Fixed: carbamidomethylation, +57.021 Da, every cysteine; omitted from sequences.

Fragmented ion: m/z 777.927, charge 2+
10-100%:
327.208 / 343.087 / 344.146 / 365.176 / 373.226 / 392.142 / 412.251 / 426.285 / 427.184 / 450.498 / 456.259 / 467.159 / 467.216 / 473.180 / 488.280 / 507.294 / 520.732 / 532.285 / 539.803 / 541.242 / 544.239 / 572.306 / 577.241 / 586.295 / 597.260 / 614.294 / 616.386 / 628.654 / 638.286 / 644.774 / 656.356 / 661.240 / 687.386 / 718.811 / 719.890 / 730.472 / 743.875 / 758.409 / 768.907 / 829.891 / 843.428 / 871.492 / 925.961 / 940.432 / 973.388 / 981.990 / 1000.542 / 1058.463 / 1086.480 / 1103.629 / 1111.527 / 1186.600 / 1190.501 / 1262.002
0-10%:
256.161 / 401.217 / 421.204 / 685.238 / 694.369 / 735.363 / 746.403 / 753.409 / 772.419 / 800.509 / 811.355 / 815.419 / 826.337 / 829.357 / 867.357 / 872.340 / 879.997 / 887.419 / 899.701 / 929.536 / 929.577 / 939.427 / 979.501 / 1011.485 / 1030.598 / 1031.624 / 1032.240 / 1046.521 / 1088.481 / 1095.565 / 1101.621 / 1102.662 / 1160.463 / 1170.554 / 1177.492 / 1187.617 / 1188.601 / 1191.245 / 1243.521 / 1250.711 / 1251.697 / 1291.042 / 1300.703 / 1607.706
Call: VGVLGEELADVGGALR - 0.90
Mods: none
Formula: C67H115N19O23
Theoretical neutral mass: 1553.8413 Da
Matched intensity: 16%
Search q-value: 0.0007
Protein match: Scavenger receptor class A member 5 (Scara5, Q8K299)
Taxon: Mus musculus
Neutral mass: 1553.839 Da
Residues the ladder does not order: V1-V3, G5-E6, D10-R16
Fragment assignments:
256.161 → b3
456.259 → y5-NH3
687.386 → y7
719.890 → y15-NH3 2+
758.409 → y8
768.907 → parent-H2O 2+
871.492 → y9
1000.542 → y10
1186.600 → y12

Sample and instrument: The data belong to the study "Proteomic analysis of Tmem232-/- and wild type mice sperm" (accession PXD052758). The sample originates from Mus musculus. Sample details: material: sperm from caudal epididymis; time: 8 weeks old; multiplexed genotypes: Tmem232 knockout and wild type. The digesting enzyme was trypsin. Instrument used: timsTOF Pro. The peak lists were processed by MaxQuant, which moves fragments of known charge to their 1+ m/z.